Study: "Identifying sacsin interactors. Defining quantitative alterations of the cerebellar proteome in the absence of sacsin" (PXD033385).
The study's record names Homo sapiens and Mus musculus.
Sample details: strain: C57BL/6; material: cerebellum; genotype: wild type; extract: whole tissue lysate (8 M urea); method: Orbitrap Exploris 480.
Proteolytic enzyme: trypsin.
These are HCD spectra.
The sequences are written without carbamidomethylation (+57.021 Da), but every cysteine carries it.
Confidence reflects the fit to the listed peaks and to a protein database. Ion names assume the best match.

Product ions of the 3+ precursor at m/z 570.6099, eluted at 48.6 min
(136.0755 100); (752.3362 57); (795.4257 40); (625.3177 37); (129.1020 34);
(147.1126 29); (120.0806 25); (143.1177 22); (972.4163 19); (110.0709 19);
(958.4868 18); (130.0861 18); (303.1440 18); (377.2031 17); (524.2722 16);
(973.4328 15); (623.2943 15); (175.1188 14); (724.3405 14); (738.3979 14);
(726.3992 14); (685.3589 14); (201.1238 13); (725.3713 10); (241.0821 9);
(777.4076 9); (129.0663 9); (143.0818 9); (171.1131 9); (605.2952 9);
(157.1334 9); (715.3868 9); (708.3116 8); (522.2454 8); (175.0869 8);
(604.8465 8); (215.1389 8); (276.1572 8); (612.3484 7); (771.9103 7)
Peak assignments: 120.0806 -> F immonium, 129.1020 -> y1-H2O, 130.0861 -> y1-NH3, 136.0755 -> Y immonium, 143.1177 -> int(GL-CO), 147.1126 -> y1, 171.1131 -> int(GL), 215.1389 -> int(LT), 276.1572 -> y2, 303.1440 -> b2-NH3, 377.2031 -> y3, 522.2454 -> b3, 524.2722 -> y4, 623.2943 -> b4, 625.3177 -> y5, 724.3405 -> a5, 738.3979 -> y6, 752.3362 -> b5, 777.4076 -> y7-H2O, 795.4257 -> y7, 958.4868 -> y8, 972.4163 -> b7
Rank 1: YRW[+15.9949]TEYGLTFTEK
Assignment confidence: 75%
Other possibilities: none of these [25%]
Neutral mass: 1708.808 Da